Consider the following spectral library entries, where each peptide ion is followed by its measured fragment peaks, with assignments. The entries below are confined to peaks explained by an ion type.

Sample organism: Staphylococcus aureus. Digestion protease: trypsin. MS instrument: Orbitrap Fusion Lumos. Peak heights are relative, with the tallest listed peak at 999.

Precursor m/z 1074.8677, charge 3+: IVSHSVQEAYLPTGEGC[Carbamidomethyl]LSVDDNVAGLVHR
110.071 <46> = imm(H)
136.075 <75> = imm(Y)
175.118 <97> = y1
312.178 <130> = y2
385.170 <89> = int(PTGE)
411.248 <102> = y3
581.351 <151> = y5
602.225 <101> = int(PTGEGC[Carbamidomethyl])
623.350 <90> = b6
652.389 <391> = y6
865.493 <207> = y8
880.452 <230> = b8
899.430 <89> = y17(2+)
951.489 <654> = b9
980.527 <453> = y9
1086.553 <188> = a10
1095.553 <814> = y10
1114.551 <999> = b10
1194.618 <444> = y11
1227.644 <854> = b11
1281.655 <988> = y12
1394.729 <287> = y13
1554.777 <125> = y14
1611.787 <294> = b15
1995.971 <886> = y19
Match probability: 99%

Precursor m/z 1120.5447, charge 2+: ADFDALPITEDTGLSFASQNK
120.080 <47> = imm(F)
129.102 <42> = y1-H2O
183.148 <47> = int(LP-CO)
187.072 <35> = b2
211.145 <52> = int(LP)
235.109 <36> = int(SF)
261.156 <37> = y2
263.102 <88> = int(DF)
300.155 <39> = int(DAL)
334.139 <80> = b3
378.130 <79> = int(DFD)
441.231 <38> = int(PITE)
449.167 <133> = b4
476.245 <77> = y4
520.202 <104> = b5
547.286 <43> = y5
556.260 <42> = int(PITED)
633.295 <44> = b6
694.348 <53> = y6
781.383 <130> = y7
804.396 <48> = y15(2+)
896.447 <65> = y17(2+)
951.481 <54> = y9
1052.535 <109> = y10
1167.545 <48> = y11
1296.600 <80> = y12
1397.660 <230> = y13
1510.714 <49> = y14
1589.770 <156> = y15-H2O
1607.788 <999> = y15
Match probability: 99%